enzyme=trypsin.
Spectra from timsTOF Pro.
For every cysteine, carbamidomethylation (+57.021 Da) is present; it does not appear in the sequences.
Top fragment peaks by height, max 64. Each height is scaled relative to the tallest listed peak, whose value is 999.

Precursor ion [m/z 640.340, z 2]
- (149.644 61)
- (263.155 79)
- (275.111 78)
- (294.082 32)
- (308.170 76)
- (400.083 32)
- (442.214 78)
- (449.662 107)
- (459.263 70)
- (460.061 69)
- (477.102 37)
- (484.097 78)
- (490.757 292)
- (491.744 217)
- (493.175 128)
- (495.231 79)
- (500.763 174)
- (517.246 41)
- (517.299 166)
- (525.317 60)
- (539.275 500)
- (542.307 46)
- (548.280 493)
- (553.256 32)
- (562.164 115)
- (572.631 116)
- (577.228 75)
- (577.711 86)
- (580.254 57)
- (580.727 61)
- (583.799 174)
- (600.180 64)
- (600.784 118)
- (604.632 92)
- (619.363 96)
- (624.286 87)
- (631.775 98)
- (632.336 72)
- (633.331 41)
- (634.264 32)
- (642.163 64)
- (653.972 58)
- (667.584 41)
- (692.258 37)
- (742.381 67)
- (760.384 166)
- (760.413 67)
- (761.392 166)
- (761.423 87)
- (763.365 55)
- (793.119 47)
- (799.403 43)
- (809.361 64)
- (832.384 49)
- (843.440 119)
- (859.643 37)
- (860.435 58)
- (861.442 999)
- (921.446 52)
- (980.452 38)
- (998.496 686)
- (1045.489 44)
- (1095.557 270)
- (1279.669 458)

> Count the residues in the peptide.
Residues: 11.

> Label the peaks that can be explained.
517.299 is y(4), 632.336 is y(5), 760.384 is y(6), 861.442 is y(7), 998.496 is y(8), 1095.557 is y(9), 548.280 is y(9)(2+), 583.799 is y(10)(2+), 763.365 is b(7), 742.381 is y(6)-H2O, 843.440 is y(7)-H2O, 490.757 is y(8)-H2O(2+), 539.275 is y(9)-H2O(2+), 1279.669 is precursor

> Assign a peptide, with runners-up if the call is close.
LAPHTQDLQTR (confidence 99%)

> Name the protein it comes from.
Apolipoprotein A-I-like (LOC113049064, A0A6P6K3S7, Carassius auratus), residues 227 to 237 (other genes whose proteins hold it: 2).

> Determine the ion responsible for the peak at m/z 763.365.
What appears at m/z 763.365 is b(7), namely the first 7 residues (LAPHTQD), charge 1+.

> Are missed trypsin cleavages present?
No missed sites.

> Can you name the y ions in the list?
y4, y5, y6, y7, y8, y9 and y10.